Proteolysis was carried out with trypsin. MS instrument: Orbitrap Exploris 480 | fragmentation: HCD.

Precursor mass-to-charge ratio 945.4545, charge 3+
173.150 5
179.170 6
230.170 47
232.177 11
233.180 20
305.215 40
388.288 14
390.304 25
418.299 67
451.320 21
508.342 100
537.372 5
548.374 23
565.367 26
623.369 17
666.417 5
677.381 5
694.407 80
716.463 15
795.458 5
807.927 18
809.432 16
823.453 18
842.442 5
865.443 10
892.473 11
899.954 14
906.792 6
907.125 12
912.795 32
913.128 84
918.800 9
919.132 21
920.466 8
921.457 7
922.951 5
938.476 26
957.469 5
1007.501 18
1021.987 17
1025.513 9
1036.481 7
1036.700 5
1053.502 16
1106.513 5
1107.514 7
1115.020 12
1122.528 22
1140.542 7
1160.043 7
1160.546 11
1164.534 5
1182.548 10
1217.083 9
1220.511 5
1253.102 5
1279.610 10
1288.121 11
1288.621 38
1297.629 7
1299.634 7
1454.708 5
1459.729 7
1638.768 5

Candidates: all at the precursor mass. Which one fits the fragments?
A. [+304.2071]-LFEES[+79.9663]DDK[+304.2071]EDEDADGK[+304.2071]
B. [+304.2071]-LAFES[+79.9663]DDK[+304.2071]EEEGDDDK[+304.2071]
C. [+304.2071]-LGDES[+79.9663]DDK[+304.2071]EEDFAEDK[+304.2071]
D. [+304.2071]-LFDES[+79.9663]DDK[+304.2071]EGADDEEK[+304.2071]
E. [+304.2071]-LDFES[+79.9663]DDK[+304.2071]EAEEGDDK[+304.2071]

Option A.

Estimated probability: 99%
Peak annotations:
y_1	451.320
y_2	508.342
y_3	623.369
y_5	809.432
y_6	938.476
y_7	1053.502
y_8	1182.548
y_9^2+	807.927
y_10^2+	865.443
y_11^2+	922.951
b_1	418.299
b_2	565.367
b_3	694.407
b_4	823.453
b_7	1220.511
y_4-17	677.381
y_6-18	920.466
y_6-17	921.457
y_7-17	1036.481
y_8-18	1164.534
y_12-98^2+	957.469
y_15-98^2+	1160.043
b_5-98	892.473
b_6-98	1007.501
b_7-98	1122.528
b_9-98^2+	842.442
b_10-98^2+	899.954
b_12-98^2+	1021.987
b_14-98^2+	1115.020
a_1	390.304
a_2	537.372
a_3	666.417
a_4	795.458
precursor-98^3+	912.795
tag ion	305.215
precursor-98^3+ 13C	913.128
y_15-98^2+ 13C	1160.546